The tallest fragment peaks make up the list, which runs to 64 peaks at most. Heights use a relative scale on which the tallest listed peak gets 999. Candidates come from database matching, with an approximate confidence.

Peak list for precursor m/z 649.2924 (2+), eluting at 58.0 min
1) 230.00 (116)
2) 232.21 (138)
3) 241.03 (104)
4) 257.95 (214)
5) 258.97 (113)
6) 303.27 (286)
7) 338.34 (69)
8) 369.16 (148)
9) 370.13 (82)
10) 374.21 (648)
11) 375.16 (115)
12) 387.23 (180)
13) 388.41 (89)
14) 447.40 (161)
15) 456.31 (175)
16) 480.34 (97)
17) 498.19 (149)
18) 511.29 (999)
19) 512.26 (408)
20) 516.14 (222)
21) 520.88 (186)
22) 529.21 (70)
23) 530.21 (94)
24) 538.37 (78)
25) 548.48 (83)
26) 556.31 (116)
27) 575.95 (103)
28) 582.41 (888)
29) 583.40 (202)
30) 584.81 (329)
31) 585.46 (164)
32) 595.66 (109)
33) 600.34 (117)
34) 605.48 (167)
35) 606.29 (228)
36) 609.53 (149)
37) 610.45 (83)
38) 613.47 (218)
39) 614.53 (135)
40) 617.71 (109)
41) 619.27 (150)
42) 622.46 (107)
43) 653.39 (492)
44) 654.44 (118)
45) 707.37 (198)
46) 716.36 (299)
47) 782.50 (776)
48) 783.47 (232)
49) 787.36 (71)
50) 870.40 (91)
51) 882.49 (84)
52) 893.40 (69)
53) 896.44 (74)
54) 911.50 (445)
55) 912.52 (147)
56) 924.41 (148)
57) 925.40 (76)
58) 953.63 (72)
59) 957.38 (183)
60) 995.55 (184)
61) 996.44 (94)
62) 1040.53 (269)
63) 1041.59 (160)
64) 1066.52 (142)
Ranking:
1. (ac)-SGAEEEAAHAAGR, 0.99
Molecular formula: C51H80N18O22 | Intensity explained: 69% | Backbone bonds with an ion: 11 of 12 | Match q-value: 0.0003
Peak labels:
1) 230.00 (116) "unknown"
2) 232.21 (138) "y(2)"
3) 241.03 (104) "unknown"
4) 257.95 (214) "unknown"
5) 258.97 (113) "unknown"
6) 303.27 (286) "y(3)"
7) 338.34 (69) "unknown"
8) 369.16 (148) "b(4)-H2O"
9) 370.13 (82) "unknown"
10) 374.21 (648) "y(4)"
11) 375.16 (115) "y(4) M+1"
12) 387.23 (180) "b(4)"
13) 388.41 (89) "unknown"
14) 447.40 (161) "unknown"
15) 456.31 (175) "y(9)²⁺"
16) 480.34 (97) "unknown"
17) 498.19 (149) "unknown"
18) 511.29 (999) "y(5)"
19) 512.26 (408) "y(5) M+1"
20) 516.14 (222) "b(5)"
21) 520.88 (186) "y(10)²⁺"
22) 529.21 (70) "unknown"
23) 530.21 (94) "unknown"
24) 538.37 (78) "unknown"
25) 548.48 (83) "unknown"
26) 556.31 (116) "y(11)²⁺"
27) 575.95 (103) "unknown"
28) 582.41 (888) "y(6)"
29) 583.40 (202) "y(6) M+1"
30) 584.81 (329) "y(12)²⁺"
31) 585.46 (164) "unknown"
32) 595.66 (109) "unknown"
33) 600.34 (117) "unknown"
34) 605.48 (167) "unknown"
35) 606.29 (228) "unknown"
36) 609.53 (149) "unknown"
37) 610.45 (83) "unknown"
38) 613.47 (218) "unknown"
39) 614.53 (135) "unknown"
40) 617.71 (109) "unknown"
41) 619.27 (150) "unknown"
42) 622.46 (107) "unknown"
43) 653.39 (492) "y(7)"
44) 654.44 (118) "y(7) M+1"
45) 707.37 (198) "unknown"
46) 716.36 (299) "b(7)"
47) 782.50 (776) "y(8)"
48) 783.47 (232) "y(8) M+1"
49) 787.36 (71) "b(8)"
50) 870.40 (91) "unknown"
51) 882.49 (84) "unknown"
52) 893.40 (69) "y(9)-H2O"
53) 896.44 (74) "a(9)"
54) 911.50 (445) "y(9)"
55) 912.52 (147) "y(9) M+1"
56) 924.41 (148) "b(9)"
57) 925.40 (76) "b(9) M+1"
58) 953.63 (72) "unknown"
59) 957.38 (183) "unknown"
60) 995.55 (184) "b(10)"
61) 996.44 (94) "b(10) M+1"
62) 1040.53 (269) "y(10)"
63) 1041.59 (160) "y(10) M+1"
64) 1066.52 (142) "b(11)"

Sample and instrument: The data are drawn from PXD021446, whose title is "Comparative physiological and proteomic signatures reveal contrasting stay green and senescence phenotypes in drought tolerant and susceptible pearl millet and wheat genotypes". Organisms in this study: Triticum aestivum and [Pennisetum] glaucum subsp. monodii. The sample: extract: total protein, SDS-PAGE pre-fractionated, in-gel tryptic digest. Protease for the digest: trypsin. Fragment spectra were generated by CID and measured on LTQ Orbitrap Elite. Fragment tolerance: 0.5 m/z.